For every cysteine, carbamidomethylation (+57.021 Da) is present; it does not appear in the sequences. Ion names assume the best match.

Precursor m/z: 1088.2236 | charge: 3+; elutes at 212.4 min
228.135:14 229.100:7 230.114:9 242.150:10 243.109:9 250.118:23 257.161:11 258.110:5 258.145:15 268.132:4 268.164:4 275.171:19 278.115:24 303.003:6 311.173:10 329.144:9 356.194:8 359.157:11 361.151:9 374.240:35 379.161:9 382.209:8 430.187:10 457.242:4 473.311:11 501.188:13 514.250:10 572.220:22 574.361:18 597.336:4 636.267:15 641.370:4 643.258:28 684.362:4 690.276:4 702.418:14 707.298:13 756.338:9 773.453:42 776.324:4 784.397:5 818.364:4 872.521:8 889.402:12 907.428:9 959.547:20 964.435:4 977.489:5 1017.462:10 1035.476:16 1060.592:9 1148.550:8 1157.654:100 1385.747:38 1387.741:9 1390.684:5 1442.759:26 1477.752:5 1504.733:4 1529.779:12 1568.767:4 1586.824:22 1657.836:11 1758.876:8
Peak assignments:
275.17: y2 +QK
374.24: y3 +V
473.31: y4 +V
574.36: y5 +T
702.42: y6 +Q
773.45: y7 +A
872.52: y8 +V
959.55: y9 +S
1060.59: y10 +T
1157.65: y11 +P
1385.75: y13 +PM
1442.76: y14 +G
1529.78: y15 +S
1586.82: y16 +G
1657.84: y17 +A
1758.88: y18 +T
278.12: b2 +NY
379.16: b3 +T
636.27: b5 +QE
707.30: b6 +A
907.43: b8 +SL
964.44: b9 +G
1035.48: b10 +A
1148.55: b11 +L
1390.68: b13 +QN
257.16: y2-H2O
258.15: y2-NH3
684.36: y13-H2O^2
361.15: b3-H2O
690.28: b6-NH3
776.32: b7-H2O
889.40: b8-H2O
1017.46: b10-H2O
250.12: a2
228.14: int. NL
229.10: int. PM
230.11: int. TQ
242.15: int. LQ
243.11: int. QN
258.11: int. QE
329.14: int. QEA
356.19: int. LQN
359.16: int. TQE
457.24: int. QNLT
Sequence: NYTQEASLGALQNLTAGSGPMPTSVAQTVVQK selected as M+1 (high, 90%)
Bond coverage: 25 of 31; Protein: Plakophilin-2 (PKP2, Q99959); Position in protein: 696-727; Taxon: Homo sapiens; Precursor neutral mass: 3261.649 Da (M+1 peak); Order not fixed by the main ion series: N1-Y2, Q4-E5, S7-L8, Q12-N13, P20-M21, Q31-K32

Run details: Taxonomy: Homo sapiens. Conditions of this sample: material: cell line; strain: CAOV3. Enzyme: trypsin. Fragmentation = HCD.